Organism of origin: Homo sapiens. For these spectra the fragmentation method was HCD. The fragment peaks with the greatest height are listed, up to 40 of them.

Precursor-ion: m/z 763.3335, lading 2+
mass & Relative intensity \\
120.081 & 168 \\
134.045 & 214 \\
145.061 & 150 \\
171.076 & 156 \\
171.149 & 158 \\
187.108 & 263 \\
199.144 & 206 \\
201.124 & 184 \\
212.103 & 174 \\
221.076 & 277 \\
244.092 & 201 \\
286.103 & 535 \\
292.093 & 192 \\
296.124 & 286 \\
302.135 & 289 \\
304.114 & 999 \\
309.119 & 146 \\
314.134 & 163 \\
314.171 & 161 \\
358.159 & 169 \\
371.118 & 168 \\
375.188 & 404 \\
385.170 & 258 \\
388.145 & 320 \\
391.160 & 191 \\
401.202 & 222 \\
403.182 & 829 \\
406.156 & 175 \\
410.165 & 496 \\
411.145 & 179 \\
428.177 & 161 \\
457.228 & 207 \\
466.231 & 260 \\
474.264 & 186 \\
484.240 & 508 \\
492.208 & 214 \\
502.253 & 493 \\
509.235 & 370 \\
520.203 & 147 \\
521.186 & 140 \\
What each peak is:
134.045,y1 +D
221.076,y2 +S
406.156,y4 +QG
521.186,y5 +D
304.114,b3 +TSD
403.182,b4 +V
502.253,b5 +V
388.145,y4-18
171.076,b2-18
286.103,b3-18
385.170,b4-18
484.240,b5-18
375.188,a4
145.061,internal GS
171.149,internal VV-28
199.144,internal VV
244.092,internal DQ
302.135,internal SDV
314.171,internal DVV
391.160,internal FDQ
401.202,internal SDVV
520.203,internal EFDQ
120.081,imm. F
Best match: TSDVVVAGEFDQGSD (99%)
Modified residues: none
Formula: C63H96N16O28
Share of listed intensity explained: 65%
Cleavages seen: 7 of 14
Observed mass: 1524.652 Da